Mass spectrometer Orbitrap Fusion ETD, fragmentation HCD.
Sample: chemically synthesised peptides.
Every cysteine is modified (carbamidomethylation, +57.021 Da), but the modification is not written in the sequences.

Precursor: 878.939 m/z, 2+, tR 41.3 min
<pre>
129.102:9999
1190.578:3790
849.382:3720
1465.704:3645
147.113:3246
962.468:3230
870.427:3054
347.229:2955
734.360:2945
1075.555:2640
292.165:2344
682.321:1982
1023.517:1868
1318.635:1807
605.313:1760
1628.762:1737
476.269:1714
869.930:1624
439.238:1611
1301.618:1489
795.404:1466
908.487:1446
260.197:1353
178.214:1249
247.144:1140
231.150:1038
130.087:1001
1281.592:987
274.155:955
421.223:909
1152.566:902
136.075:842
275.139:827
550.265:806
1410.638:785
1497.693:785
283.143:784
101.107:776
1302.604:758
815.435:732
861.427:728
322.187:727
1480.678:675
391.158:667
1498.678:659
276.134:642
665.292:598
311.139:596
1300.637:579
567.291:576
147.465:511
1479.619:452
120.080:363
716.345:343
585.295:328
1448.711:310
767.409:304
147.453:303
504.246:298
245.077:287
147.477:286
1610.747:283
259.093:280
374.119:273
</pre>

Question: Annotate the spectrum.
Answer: y1 +K = 147.113 | y2 +L = 260.197 | y3 +S = 347.229 | y4 +E = 476.269 | y5 +E = 605.313 | y6 +E = 734.360 | y7 +D = 849.382 | y8 +L = 962.468 | y9 +L = 1075.555 | y10 +D = 1190.578 | y11 +Q = 1318.635 | y12 +F = 1465.704 | y13 +Y = 1628.762 | b2 +KY = 292.165 | b3 +F = 439.238 | b4 +Q = 567.291 | b5 +D = 682.321 | b6 +L = 795.404 | b7 +L = 908.487 | b8 +D = 1023.517 | b9 +E = 1152.566 | b10 +E = 1281.592 | b11 +E = 1410.638 | b12 +S = 1497.693 | b13 +L = 1610.747 | y1-18 = 129.102 | y1-17 = 130.087 | y6-18 = 716.345 | y11-18 = 1300.637 | y11-17 = 1301.618 | b2-18 = 274.155 | b2-17 = 275.139 | b3-18 = 421.223 | b4-17 = 550.265 | b5-17 = 665.292 | a1 = 101.107 | a6 = 767.409 | precursor-18^2 = 869.930 | precursor-17^2 = 870.427 | internal DE = 245.077 | internal EE = 259.093 | internal FQ = 276.134 | internal YF-28 = 283.143 | internal YF = 311.139 | internal DEE = 374.119 | internal FQD = 391.158 | internal FQDL = 504.246 | imm(F) = 120.080 | imm(Y) = 136.075 | y11-17 isotope = 1302.604 | b12 isotope = 1498.678

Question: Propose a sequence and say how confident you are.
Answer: KYFQDLLDEEESLK [99%]

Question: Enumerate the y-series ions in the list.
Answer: y1, y2, y3, y4, y5, y6, y7, y8, y9, y10, y11, y12 and y13.

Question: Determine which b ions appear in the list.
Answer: b2, b3, b4, b5, b6, b7, b8, b9, b10, b11, b12 and b13.

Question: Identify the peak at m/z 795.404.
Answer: Identity of m/z 795.404: b6 - the first 6 residues (KYFQDL), charge 1+.